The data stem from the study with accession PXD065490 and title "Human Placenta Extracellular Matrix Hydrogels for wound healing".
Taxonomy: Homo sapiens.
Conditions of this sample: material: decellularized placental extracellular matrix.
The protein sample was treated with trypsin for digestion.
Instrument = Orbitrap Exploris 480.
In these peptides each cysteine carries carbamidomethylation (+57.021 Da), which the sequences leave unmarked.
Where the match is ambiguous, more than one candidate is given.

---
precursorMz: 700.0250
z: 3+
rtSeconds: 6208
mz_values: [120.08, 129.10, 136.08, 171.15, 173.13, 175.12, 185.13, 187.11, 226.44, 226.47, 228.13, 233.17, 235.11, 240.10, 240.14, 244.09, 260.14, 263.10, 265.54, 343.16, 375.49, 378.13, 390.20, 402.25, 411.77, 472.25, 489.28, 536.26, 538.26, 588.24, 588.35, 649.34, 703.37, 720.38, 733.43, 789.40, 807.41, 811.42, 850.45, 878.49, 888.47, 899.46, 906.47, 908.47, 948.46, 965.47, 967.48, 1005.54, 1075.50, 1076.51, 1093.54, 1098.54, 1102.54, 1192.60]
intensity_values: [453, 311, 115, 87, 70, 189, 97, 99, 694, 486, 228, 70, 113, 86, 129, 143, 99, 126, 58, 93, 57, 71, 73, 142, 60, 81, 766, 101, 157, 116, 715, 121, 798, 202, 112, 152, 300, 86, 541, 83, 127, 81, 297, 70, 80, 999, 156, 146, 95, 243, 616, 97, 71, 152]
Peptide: MKEFLASVVQDFDVSLNR - confident, 99%
Mods: none
Formula: C93H148N24O29S
Precursor error: -1.6 ppm
Intensity explained: 74%
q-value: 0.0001
Protein: Collagen alpha-6(VI) chain (COL6A6, A6NMZ7)
Species: Homo sapiens
Order taken from the database: M1-K2, E3-F4, L16-N17
Peak annotations: Imm-F (120.08), y1+ (175.12), int. LA (185.13), int. SV (187.11), int. VQ (228.13), int. DF-CO (235.11), int. QD (244.09), b2+ (260.14), int. DF (263.10), int. VQD (343.16), int. DFD (378.13), int. EFL (390.20), y3+ (402.25), y4-NH3+ (472.25), y4+ (489.28), b4+ (536.26), y9-H2O++ (538.26), y5+ (588.35), b5+ (649.34), y6+ (703.37), b6+ (720.38), b7-H2O+ (789.40), b7+ (807.41), y7+ (850.45), b8-H2O+ (888.47), b8+ (906.47), y8-NH3+ (948.46), y8+ (965.47), b9+ (1005.54), y9-H2O+ (1075.50), y9-NH3+ (1076.51), y9+ (1093.54), y10+ (1192.60)